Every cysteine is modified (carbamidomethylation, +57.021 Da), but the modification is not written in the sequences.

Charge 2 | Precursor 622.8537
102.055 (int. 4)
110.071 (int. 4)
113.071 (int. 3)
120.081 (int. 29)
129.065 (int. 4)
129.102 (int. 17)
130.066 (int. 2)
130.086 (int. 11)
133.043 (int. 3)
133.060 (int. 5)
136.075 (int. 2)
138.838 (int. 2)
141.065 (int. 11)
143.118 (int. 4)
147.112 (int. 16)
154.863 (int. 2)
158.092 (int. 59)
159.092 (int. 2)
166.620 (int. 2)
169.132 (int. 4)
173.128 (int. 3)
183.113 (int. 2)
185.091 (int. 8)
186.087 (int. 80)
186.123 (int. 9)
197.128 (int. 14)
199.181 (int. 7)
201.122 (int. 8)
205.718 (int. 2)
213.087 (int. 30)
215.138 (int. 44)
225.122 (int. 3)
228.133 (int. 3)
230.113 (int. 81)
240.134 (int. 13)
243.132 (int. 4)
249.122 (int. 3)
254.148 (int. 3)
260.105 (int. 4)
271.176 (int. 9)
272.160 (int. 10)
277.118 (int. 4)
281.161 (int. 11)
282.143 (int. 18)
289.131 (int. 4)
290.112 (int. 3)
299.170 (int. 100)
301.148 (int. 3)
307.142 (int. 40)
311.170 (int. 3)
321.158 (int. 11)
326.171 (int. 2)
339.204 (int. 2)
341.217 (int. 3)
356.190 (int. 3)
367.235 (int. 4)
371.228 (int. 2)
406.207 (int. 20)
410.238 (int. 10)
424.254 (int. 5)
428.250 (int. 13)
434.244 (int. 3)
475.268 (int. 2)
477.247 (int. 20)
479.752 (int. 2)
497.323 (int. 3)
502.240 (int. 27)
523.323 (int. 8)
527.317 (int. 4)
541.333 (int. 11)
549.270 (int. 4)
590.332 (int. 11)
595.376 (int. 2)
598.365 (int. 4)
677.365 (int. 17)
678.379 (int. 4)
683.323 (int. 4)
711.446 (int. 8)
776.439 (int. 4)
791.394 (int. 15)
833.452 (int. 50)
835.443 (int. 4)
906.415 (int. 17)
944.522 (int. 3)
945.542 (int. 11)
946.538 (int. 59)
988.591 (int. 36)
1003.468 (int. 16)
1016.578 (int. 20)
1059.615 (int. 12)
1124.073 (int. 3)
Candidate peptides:
  NAILGVSLAVCK - 0.99
PTMs: only the fixed ones
Formula: C54H97N15O16S
Theoretical neutral mass: 1243.6958 Da
Bond coverage: 10 of 11
Residues whose order the peaks leave open: N1-A2
Annotated peaks: 129.102 -> y1-H2O; 130.086 -> y1-NH3; 133.043 -> immonium C(cam); 147.112 -> y1; 158.092 -> a2; 173.128 -> int. SL-CO; 183.113 -> int. SL-H2O; 186.087 -> b2; 201.122 -> int. SL; 254.148 -> int. SLA-H2O; 260.105 -> int. VC; 271.176 -> a3; 272.160 -> int. SLA; 281.161 -> b3-H2O; 282.143 -> b3-NH3; 289.131 -> y2-H2O; 290.112 -> y2-NH3; 299.170 -> b3; 307.142 -> y2; 371.228 -> int. VSLA; 406.207 -> y3; 477.247 -> y4; 590.332 -> y5; 677.365 -> y6; 776.439 -> y7; 833.452 -> y8; 946.538 -> y9; 1059.615 -> y10

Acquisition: Source species: Homo sapiens. Sample conditions: run type: fraction series; strain: MHCC97H; material: cells; health: hepatocellular carcinoma; method: Q Exactive, data-dependent LC-MS/MS. Peptide fragmentation: HCD.